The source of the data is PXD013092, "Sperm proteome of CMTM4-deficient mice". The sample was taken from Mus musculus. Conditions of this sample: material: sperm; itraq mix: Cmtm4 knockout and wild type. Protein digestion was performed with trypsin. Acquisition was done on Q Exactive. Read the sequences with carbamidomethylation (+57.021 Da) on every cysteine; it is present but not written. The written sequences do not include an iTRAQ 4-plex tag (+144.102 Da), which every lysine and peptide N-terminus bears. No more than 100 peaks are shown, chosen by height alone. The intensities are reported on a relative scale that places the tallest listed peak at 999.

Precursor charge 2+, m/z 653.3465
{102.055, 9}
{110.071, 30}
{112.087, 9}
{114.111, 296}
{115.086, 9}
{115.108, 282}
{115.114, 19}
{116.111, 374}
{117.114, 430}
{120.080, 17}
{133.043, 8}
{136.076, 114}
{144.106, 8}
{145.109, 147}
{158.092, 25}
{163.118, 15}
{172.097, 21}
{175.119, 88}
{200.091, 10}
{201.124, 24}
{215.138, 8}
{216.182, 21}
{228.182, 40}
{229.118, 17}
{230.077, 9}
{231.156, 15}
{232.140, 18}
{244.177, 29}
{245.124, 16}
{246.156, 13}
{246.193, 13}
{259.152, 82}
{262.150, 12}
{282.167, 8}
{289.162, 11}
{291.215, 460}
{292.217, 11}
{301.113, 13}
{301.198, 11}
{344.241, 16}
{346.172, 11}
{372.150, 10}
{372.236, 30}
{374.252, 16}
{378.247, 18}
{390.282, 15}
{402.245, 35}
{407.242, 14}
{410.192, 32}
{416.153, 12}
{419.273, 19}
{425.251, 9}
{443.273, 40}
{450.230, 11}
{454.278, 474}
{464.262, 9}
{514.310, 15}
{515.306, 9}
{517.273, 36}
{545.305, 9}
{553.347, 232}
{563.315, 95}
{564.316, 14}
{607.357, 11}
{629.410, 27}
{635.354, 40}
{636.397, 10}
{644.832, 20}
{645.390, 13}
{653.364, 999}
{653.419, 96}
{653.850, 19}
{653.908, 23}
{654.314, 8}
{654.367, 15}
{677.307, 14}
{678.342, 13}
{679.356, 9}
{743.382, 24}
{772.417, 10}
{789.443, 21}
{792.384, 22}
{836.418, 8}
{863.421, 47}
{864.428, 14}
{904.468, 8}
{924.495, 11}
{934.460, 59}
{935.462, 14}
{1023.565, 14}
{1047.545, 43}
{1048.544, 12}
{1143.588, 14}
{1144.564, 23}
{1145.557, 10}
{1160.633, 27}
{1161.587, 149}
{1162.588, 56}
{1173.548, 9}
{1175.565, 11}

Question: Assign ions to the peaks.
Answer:
175.12 y1
262.15 y2
450.23 y4
563.32 y5
678.34 y6
792.38 y7
863.42 y8
934.46 y9
1047.55 y10
259.15 b1
372.24 b2
443.27 b3
514.31 b4
743.38 b6
158.09 y1-17
245.12 y2-17
346.17 y3-17
545.31 y5-18
231.16 a1
344.24 a2
644.83 parent-17^2
301.11 int(AND)
372.15 int(AAND)
112.09 R-17 immonium
145.11 cleaved tag
114.11 reporter ion
115.11 reporter ion
115.11 reporter ion
116.11 reporter ion
117.11 reporter ion
564.32 y5 iso1
864.43 y8 iso1
935.46 y9 iso1
1048.54 y10 iso1

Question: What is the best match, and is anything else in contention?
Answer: {"NLAANDLSTSR": "high, 99%"}

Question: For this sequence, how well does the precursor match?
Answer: m/z calculated: 653.3476. Resulting error: -1.7 ppm.

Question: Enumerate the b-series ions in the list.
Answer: b1, b2, b3, b4 and b6.

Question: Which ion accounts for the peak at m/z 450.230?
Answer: The ion y4 accounts for m/z 450.230: the last 4 residues (STSR), charge 1+.

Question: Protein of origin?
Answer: 5-cytosine rRNA methyltransferase NSUN4 (Nsun4, Q9CZ57), residues 196 to 206.